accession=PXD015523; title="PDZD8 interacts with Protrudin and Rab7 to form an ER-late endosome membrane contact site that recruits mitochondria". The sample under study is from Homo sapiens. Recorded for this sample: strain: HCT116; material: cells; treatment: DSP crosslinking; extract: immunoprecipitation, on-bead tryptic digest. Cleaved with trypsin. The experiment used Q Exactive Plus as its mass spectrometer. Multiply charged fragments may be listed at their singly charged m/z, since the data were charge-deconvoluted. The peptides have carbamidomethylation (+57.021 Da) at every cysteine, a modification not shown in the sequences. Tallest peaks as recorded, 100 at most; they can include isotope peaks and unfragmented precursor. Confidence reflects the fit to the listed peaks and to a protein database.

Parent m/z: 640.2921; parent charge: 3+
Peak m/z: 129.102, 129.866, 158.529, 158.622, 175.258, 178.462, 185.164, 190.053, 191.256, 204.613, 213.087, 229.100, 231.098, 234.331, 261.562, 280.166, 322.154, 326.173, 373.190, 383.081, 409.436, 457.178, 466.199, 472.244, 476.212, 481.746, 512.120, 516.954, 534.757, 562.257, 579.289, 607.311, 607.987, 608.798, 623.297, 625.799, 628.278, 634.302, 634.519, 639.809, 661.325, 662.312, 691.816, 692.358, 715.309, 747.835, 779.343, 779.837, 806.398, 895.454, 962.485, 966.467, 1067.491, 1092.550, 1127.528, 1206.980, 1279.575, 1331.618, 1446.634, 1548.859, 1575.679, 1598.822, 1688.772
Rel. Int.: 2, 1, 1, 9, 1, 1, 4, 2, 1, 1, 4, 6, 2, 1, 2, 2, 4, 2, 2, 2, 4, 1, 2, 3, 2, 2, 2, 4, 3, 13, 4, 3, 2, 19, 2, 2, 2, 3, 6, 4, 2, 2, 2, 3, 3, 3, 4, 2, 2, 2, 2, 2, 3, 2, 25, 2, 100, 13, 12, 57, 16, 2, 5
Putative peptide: ETLEDGFPVHDGKGDM(ox)R (confidence 0.90)
Chemical formula: C80H123N23O30S
Matched intensity: 23%
Cleavages seen: 6 of 16
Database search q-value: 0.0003
Protein: Heme oxygenase 2 (HMOX2, P30519)
Location: 247-263
Order not fixed by the main ion series: E1-T2, G6-F7, P8-D15, M16-R17
Fragment matches:
ion	m/z
y2 +M(ox)R	322.154
y10	1127.528
y12 +GF	1331.618
y13 +D	1446.634
y14 +E	1575.679
y15 +L	1688.772
b2 +ET	231.098
y13-17^2	715.309
y14-18^2	779.343
b2-18	213.087
b3-18	326.173